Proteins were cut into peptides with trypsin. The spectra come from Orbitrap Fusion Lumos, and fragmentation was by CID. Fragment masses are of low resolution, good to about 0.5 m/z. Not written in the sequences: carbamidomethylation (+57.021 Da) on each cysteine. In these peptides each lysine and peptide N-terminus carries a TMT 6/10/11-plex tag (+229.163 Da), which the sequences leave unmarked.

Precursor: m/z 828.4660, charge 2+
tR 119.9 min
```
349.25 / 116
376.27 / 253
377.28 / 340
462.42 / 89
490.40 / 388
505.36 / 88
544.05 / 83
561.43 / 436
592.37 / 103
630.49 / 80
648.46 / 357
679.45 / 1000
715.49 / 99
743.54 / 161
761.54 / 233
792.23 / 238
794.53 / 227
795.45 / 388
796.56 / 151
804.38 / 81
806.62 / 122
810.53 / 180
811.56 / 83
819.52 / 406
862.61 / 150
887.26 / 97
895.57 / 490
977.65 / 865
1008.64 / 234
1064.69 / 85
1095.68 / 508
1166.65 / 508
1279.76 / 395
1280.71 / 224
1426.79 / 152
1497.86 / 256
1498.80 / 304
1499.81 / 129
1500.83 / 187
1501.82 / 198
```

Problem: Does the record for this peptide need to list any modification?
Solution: Nope.

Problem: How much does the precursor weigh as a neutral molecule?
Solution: The neutral mass is 1654.917 Da, from (m/z − 1.00728) × 2.

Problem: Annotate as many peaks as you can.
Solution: 376.27 [y1 +K] | 505.36 [y2 +E] | 592.37 [y3 +S] | 679.45 [y4 +S] | 794.53 [y5 +D] | 895.57 [y6 +T] | 1008.64 [y7 +L] | 1095.68 [y8 +S] | 1166.65 [y9 +A] | 1279.76 [y10 +L] | 377.28 [b1 +F] | 490.40 [b2 +L] | 561.43 [b3 +A] | 648.46 [b4 +S] | 761.54 [b5 +L] | 862.61 [b6 +T] | 977.65 [b7 +D] | 1064.69 [b8 +S] | 630.49 [b4-H2O] | 743.54 [b5-H2O] | 349.25 [a1] | 462.42 [a2] | 819.52 [precursor-H2O++]

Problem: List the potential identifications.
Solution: {"FLASLTDSSEK": "confident, 99%"}

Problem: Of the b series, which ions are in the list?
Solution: b1, b2, b3, b4, b5, b6, b7 and b8.

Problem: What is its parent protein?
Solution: Sacsin (SACS, Q9NZJ4), residues 906 to 916.

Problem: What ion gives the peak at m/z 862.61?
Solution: The signal at m/z 862.61 corresponds to b6, namely the first 6 residues (FLASLT), charge 1+.